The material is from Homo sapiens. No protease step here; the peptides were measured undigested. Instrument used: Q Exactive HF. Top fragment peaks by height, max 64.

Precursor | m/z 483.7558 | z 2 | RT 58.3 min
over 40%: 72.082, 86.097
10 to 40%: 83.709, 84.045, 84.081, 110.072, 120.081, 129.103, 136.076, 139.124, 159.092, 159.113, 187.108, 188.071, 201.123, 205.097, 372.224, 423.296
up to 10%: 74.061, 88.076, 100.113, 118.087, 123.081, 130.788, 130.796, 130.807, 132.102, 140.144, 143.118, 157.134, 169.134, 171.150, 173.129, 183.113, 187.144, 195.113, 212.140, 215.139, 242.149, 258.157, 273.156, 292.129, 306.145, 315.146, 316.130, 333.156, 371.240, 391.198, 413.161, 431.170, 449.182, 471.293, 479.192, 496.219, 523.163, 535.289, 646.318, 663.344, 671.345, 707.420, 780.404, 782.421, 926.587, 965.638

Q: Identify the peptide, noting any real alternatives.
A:
1. VSGKVYQW [secure, 98%]

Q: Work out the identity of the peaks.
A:
- 72.082: immonium V
- 84.045: immonium Q-NH3
- 84.081: immonium K-NH3
- 136.076: immonium Y
- 159.092: immonium W
- 159.113: a(2)+
- 187.108: b(2)+
- 205.097: y(1)+
- 273.156: internal SGK
- 315.146: y(2)-H2O+
- 316.130: y(2)-NH3+
- 333.156: y(2)+
- 372.224: b(4)+
- 391.198: internal VYQ
- 471.293: b(5)+
- 479.192: y(3)-NH3+
- 496.219: y(3)+
- 780.404: y(6)+

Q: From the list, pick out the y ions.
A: y1, y2, y3 and y6.

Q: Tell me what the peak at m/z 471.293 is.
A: The peak at m/z 471.293 belongs to b(5)+, i.e. the first 5 residues (VSGKV), charge 1+.